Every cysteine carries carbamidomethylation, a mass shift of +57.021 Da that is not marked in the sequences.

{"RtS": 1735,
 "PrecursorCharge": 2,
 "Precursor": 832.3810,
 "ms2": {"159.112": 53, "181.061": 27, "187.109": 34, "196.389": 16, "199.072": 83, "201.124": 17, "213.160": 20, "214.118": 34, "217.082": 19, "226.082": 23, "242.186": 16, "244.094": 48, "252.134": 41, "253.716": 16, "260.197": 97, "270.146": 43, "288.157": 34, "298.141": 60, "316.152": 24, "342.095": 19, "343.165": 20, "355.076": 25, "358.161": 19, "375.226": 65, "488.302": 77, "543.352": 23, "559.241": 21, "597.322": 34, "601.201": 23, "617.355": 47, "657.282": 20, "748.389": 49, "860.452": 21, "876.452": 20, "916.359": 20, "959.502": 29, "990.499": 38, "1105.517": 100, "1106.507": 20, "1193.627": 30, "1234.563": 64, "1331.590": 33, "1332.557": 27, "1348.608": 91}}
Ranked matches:
1) (ac)-SSVNEDNQMELDLK 99%
Modified residues: acetylation on the N-terminus | Precursor error: +4.1 ppm | Bond coverage: 11 of 13 | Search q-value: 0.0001 | Neutral mass: 1662.747 Da | Order not fixed by the main ion series: S1-S2, L13-K14
Peak labels:
260.197 y2
375.226 y3
488.302 y4
617.355 y5
748.389 y6
876.452 y7
990.499 y8
1105.517 y9
1234.563 y10
1348.608 y11
217.082 b2
316.152 b3
559.241 b5
916.359 b8
242.186 y2-H2O
1331.590 y11-NH3
199.072 b2-H2O
298.141 b3-H2O
288.157 a3
159.112 internal SV-CO
187.109 internal SV
214.118 internal VN
226.082 internal NE-H2O
244.094 internal NE
343.165 internal VNE
358.161 internal ELD

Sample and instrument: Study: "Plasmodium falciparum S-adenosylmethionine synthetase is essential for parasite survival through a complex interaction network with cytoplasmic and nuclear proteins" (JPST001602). The sample: organism: Plasmodium falciparum; strain: NF54; extract: streptavidin pull-down of biotinylated proteins; method: nanoLC-MS/MS Orbitrap Exploris 480 DDA positive mode. The digestion used trypsin. For these spectra the fragmentation method was HCD.